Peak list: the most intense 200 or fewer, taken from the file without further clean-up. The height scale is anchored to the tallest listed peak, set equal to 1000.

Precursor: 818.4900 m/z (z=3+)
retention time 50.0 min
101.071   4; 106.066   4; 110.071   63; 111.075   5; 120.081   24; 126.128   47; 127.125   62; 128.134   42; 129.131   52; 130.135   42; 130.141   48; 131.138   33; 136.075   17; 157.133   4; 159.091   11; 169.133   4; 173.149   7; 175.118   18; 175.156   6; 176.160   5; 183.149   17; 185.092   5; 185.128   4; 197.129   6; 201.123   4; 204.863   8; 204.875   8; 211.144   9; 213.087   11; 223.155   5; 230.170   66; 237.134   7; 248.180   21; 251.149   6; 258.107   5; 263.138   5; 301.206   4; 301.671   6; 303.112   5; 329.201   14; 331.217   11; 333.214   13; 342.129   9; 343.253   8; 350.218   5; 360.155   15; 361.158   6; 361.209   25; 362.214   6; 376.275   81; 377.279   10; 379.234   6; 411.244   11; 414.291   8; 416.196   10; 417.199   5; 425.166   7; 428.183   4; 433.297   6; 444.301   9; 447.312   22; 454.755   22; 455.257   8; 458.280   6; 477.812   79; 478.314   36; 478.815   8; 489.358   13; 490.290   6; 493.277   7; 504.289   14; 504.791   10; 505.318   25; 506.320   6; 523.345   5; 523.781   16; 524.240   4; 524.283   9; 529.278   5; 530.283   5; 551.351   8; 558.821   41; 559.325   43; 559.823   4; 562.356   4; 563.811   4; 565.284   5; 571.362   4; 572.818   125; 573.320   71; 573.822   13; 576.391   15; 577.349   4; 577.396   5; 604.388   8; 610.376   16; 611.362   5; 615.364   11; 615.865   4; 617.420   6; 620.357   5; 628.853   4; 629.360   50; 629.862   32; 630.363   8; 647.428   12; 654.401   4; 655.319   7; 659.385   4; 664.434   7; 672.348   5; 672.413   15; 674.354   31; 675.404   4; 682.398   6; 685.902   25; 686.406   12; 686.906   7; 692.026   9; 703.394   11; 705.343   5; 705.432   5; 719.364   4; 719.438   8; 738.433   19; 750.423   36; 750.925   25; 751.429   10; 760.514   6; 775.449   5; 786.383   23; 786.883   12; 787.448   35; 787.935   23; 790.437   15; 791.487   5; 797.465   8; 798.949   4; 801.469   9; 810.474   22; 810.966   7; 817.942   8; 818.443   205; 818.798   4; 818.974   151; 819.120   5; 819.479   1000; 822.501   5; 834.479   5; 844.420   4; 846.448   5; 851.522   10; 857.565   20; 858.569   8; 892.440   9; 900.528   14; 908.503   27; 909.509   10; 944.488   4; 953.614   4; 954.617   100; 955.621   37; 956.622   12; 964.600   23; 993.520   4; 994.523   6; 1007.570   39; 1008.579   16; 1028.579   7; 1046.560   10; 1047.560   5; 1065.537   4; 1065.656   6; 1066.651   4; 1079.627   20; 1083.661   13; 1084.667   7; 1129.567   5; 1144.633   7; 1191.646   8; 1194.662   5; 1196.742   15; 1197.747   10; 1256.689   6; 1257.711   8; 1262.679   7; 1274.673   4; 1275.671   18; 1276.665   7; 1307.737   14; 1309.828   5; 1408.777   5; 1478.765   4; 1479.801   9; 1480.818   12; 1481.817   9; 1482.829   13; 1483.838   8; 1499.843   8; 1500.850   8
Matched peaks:
ion	m/z
y1 +K[TMT6plex]	376.275
y2 +L	489.358
y3 +S	576.391
y4 +A	647.428
y5 +L	760.514
y6 +P	857.565
y7 +P	954.617
y7²⁺	477.812
y8 +E	1083.661
y9 +L	1196.742
y10 +I	1309.828
b1 +[TMT6plex]-A	301.206
b2 +L	414.291
b3 +H	551.351
b4 +I	664.434
b6 +ED	908.503
b6²⁺	454.755
b7 +V	1007.570
b7²⁺	504.289
b8 +H	1144.633
b8²⁺	572.818
b9 +I	1257.711
b9²⁺	629.360
b10²⁺ +L	685.902
b11 +E	1499.843
b11²⁺	750.423
b12²⁺ +P	798.949
y8-H2O	1065.656
b8-H2O²⁺	563.811
b9-H2O²⁺	620.357
LA-CO internal	157.133
PL-CO internal	183.149
LA internal	185.128
SL internal	201.123
PL internal	211.144
LH-CO internal	223.155
VH internal	237.134
LH internal	251.149
VHI internal	350.218
PPLA internal	379.234
LHIE internal	493.277
Imm-H	110.071
tag ion	230.170
tag reporter	126.128
tag reporter	127.125
tag reporter	128.134
tag reporter	129.131
tag reporter	130.135
tag reporter	130.141
tag reporter	131.138
Imm-H M+1	111.075
y1 M+1	377.279
b6²⁺ M+1	455.257
y7²⁺ M+1	478.314
y7²⁺ M+2	478.815
b7²⁺ M+1	504.791
b8²⁺ M+1	573.320
b8²⁺ M+2	573.822
y3 M+1	577.396
b9²⁺ M+1	629.862
b9²⁺ M+2	630.363
b10²⁺ M+1	686.406
b10²⁺ M+2	686.906
b11²⁺ M+1	750.925
b11²⁺ M+2	751.429
y6 M+1	858.569
b6 M+1	909.509
y7 M+1	955.621
y7 M+2	956.622
b7 M+1	1008.579
y8-H2O M+1	1066.651
y8 M+1	1084.667
y9 M+1	1197.747
b11 M+1	1500.850
Top candidate: [TMT6plex]-ALHIEDVHILEPPLASLK[TMT6plex] - secure, 98%
Monoisotopic mass: 2452.4459 Da; Precursor mass error: +0.9 ppm; Intensity explained: 40%; Backbone bonds with an ion: 16 of 17; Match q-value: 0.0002; Order not fixed by the main ion series: E5-D6
Likely co-fragmented peptide: [TMT6plex]-TLDDLIQYAK[TMT6plex], charge 2, m/z 819.48; its peaks: b2 444.301, y2 447.312, b3 559.325, y3 610.376, b4 674.354, y4 738.433, y5 851.522, b6 900.528, y6 964.600, b7 1028.579, y7 1079.627, b8 1191.646, y8 1194.662, b9 1262.679, y9 1307.737

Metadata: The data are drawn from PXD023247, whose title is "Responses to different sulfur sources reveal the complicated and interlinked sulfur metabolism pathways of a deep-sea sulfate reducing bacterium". The sample comes from Oceanidesulfovibrio marinus. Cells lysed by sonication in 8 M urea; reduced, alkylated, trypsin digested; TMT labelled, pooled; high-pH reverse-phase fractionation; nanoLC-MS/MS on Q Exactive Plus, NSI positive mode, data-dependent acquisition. The sample: run type: fraction series; strain: CS1; material: cells. Enzyme: trypsin. Fragmentation by HCD; spectra measured on Q Exactive Plus.